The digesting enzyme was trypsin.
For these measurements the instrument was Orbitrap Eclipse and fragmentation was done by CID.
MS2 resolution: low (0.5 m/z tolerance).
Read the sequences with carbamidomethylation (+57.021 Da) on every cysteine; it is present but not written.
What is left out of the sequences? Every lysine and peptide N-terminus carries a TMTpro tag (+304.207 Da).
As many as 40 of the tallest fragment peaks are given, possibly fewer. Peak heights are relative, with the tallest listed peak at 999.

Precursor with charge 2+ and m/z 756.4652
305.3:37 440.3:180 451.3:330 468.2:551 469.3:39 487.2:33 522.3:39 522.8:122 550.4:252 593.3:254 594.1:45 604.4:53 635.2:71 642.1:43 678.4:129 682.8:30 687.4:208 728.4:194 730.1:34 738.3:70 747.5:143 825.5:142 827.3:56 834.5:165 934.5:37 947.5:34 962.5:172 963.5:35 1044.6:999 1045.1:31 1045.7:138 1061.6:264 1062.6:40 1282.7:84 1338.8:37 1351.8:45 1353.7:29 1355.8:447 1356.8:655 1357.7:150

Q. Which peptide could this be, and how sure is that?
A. YPLFHVK [very strong, 99%]

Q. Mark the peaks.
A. y1 at 451.3 | y2 at 550.4 | y3 at 687.4 | y4 at 834.5 | y5 at 947.5 | y6 at 1044.6 | y6++ at 522.8 | b1 at 468.2 | b3 at 678.4 | b4 at 825.5 | b5 at 962.5 | b6 at 1061.6 | a1 at 440.3 | a5 at 934.5 | p-H2O++ at 747.5 | b1 iso1 at 469.3 | b5 iso1 at 963.5 | b6 iso1 at 1062.6